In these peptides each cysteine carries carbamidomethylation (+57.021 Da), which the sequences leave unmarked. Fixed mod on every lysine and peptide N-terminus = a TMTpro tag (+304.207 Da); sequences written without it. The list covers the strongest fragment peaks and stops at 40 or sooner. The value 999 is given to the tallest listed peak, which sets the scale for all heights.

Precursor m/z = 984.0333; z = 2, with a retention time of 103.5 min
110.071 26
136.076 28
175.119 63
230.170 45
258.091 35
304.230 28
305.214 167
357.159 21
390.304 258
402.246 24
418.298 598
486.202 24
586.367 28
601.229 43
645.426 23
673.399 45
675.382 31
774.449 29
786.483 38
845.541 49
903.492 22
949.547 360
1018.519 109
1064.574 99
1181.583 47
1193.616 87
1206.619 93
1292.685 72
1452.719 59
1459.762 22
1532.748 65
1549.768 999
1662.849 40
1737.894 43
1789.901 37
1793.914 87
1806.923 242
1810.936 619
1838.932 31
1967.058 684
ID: LPCVEDYLSAILNR (near certain)
Modifications: only the fixed ones
Precursor mass error: +0.1 ppm
Protein match: Albumin (Alb, P02770)
Residues: 470-483
Taxon: Rattus norvegicus
Neutral mass: 1966.052 Da
Fragment assignments: {"imm(Y)": 136.076, "y1": 175.119, "int. PC": 258.091, "intact tag": 305.214, "int. PCV": 357.159, "a1": 390.304, "y3": 402.246, "b1": 418.298, "int. PCVE": 486.202, "y5": 586.367, "int. PCVED": 601.229, "y6": 673.399, "b3": 675.382, "b4": 774.449, "y7": 786.483, "b5": 903.492, "y8": 949.547, "b6": 1018.519, "y9": 1064.574, "b7": 1181.583, "y10": 1193.616, "y11": 1292.685, "y13-NH3": 1532.748, "y13": 1549.768, "p": 1967.058}

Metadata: Organism of origin: Rattus norvegicus. Conditions of this sample: material: hippocampus; time: young adult (8 weeks old at start); tmt mix: ethanol gavage and water gavage rats; fraction: 16. Digestion enzyme: trypsin. These spectra were measured on Q Exactive HF.